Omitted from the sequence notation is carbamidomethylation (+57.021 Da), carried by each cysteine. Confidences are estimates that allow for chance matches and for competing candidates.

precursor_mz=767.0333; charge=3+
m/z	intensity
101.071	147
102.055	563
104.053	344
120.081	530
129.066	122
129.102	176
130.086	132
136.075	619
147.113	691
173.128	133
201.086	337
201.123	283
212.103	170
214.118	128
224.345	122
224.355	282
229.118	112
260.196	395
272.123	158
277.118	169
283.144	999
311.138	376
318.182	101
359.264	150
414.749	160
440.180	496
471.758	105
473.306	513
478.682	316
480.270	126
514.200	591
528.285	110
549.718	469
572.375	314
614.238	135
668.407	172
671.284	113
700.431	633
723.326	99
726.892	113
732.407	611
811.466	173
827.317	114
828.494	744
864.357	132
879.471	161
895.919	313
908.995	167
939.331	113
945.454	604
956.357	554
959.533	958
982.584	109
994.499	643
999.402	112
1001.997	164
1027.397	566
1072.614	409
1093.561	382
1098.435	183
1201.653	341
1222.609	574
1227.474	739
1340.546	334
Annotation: y1 +K 147.113, y2 +L 260.196, y3 +V 359.264, y4 +N 473.306, y5 +V 572.375, y6 +Q 700.431, y7 +Q 828.494, y7++ 414.749, y8 +M 959.533, y8++ 480.270, y9 +L 1072.614, y10 +E 1201.653, b2 +NP 212.103, b9 827.317, b10 +E 956.357, b11 +A 1027.397, b12 +A 1098.435, b13 +E 1227.474, b14 +L 1340.546, y1-H2O 129.102, y1-NH3 130.086, y7-NH3 811.466, y8-NH3++ 471.758, b10-NH3 939.331, a11 999.402, EA internal 201.086, VN internal 214.118, VGN(+0.98) internal 272.123, Imm-Q 101.071, Imm-E 102.055, Imm-M 104.053
Assignment: NPGVGN(+0.98)GDDEAAELMQQVNVLK (90%); or N(+0.98)PGVGNGDDEAAELMQQVNVLK (5%)
The peaks do not settle the modification site.
PTMs: deamidation on N6 | Theoretical neutral mass: 2298.0798 Da | Explained intensity: 51% | Protein match: Microtubule-associated protein RP/EB family member 1 (MAPRE1, Q15691) | Residues: 183-204 | Neutral mass: 2298.078 Da

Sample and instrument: Organism of origin: Homo sapiens. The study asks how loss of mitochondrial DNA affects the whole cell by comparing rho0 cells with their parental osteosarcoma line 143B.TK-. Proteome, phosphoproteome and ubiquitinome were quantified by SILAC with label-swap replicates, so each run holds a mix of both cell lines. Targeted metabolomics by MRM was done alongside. The proteins underwent trypsin digestion. Precursors were fragmented using HCD.